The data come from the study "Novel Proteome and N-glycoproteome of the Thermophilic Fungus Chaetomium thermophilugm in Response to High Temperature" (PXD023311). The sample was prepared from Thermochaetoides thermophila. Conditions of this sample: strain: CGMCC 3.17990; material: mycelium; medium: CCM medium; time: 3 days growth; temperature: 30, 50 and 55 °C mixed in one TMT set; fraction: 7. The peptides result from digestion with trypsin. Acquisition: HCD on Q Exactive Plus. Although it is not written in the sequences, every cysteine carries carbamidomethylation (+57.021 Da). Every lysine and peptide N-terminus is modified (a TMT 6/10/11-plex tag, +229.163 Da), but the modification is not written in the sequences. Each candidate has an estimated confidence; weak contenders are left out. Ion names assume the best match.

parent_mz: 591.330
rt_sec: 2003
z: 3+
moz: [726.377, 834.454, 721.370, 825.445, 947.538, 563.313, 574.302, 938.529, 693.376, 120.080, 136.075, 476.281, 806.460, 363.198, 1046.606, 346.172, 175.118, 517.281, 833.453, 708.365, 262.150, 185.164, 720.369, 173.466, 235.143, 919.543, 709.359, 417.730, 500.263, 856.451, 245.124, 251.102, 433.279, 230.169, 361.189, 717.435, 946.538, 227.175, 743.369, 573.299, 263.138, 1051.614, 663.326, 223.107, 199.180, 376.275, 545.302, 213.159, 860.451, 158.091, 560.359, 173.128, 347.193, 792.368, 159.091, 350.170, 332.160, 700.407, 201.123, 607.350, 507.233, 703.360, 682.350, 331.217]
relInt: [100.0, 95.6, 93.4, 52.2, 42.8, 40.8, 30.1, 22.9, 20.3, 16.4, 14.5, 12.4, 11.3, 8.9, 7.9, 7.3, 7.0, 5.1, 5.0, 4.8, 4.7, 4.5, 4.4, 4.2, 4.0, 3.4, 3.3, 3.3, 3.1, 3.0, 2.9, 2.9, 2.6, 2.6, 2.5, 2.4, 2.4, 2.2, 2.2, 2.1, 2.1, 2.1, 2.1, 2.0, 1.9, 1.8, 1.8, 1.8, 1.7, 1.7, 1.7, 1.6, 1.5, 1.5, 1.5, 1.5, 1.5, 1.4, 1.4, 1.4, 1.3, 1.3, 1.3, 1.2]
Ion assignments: y1 +R = 175.118 | y2 +S = 262.150 | y3 +T = 363.198 | y4 +I = 476.281 | y5 +S = 563.313 | y6 +Y = 726.377 | y7 +V = 825.445 | y8 +L = 938.529 | y9 +L = 1051.614 | b1 +T = 331.217 | b3 +GE = 517.281 | b4 +G = 574.302 | b5 +F = 721.370 | b6 +L = 834.454 | b7 +L = 947.538 | b8 +V = 1046.606 | y1-17 = 158.091 | y2-17 = 245.124 | y3-17 = 346.172 | y5-18 = 545.302 | y6-18 = 708.365 | b5-18 = 703.360 | a5 = 693.376 | a6 = 806.460 | a7 = 919.543 | internal-SI-28 = 173.128 | internal-LV-28 = 185.164 | internal-LL-28 = 199.180 | internal-SI = 201.123 | internal-LV = 213.159 | internal-YS-28 = 223.107 | internal-LL = 227.175 | internal-VY-28 = 235.143 | internal-YS = 251.102 | internal-VY = 263.138 | internal-VYS-18 = 332.160 | internal-VYS = 350.170 | F immonium = 120.080 | Y immonium = 136.075 | tag ion = 230.169
Call: TGEGFLLVYSITSR
How sure: high
Also possible: nothing close
Molecular formula: C78[13C]4H131N18[15N]O24
Calculated monoisotopic mass: 1770.9719 Da
From protein: Ras-like protein (CTHT_0039070, G0S3W0)
Position in protein: 79-92
Protein's organism: Chaetomium thermophilum
Stretches of unproven order: G2-E3